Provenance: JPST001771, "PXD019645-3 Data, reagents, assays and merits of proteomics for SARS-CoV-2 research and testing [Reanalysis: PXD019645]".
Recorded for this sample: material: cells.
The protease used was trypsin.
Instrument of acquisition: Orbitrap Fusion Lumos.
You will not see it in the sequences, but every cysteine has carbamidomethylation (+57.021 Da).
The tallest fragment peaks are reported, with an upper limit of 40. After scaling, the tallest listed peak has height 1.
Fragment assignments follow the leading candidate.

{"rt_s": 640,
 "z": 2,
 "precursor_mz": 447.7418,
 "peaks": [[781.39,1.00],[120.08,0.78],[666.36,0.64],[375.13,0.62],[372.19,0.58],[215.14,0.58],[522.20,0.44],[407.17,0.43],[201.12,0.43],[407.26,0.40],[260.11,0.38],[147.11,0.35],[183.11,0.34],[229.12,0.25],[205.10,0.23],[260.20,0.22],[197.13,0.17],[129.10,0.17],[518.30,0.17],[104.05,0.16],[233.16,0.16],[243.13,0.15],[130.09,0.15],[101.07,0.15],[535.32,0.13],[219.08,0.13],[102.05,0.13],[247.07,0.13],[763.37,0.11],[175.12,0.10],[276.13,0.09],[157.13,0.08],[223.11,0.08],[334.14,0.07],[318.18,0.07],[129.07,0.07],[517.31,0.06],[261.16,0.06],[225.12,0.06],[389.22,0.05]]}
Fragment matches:
147.11: y1+
260.20: y2+
407.26: y3+
535.32: y4+
666.36: y5+
781.39: y6+
229.12: b2+
129.10: y1-H2O+
130.09: y1-NH3+
517.31: y4-H2O+
518.30: y4-NH3+
763.37: y6-H2O+
201.12: a2+
219.08: int DM-CO
233.16: int FI-CO
247.07: int DM
260.11: int MQ
261.16: int FI
276.13: int QF
375.13: int DMQ
389.22: int QFI
407.17: int MQF
522.20: int DMQF
101.07: immonium Q
104.05: immonium M
120.08: immonium F
Possible identities:
- LDMQFIK: confident
Calculated mass: 893.4681 Da
Intensity explained: 74%
Backbone bonds with an ion: 6 of 6
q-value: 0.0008
Observed mass: 893.469 Da
Order taken from the database: none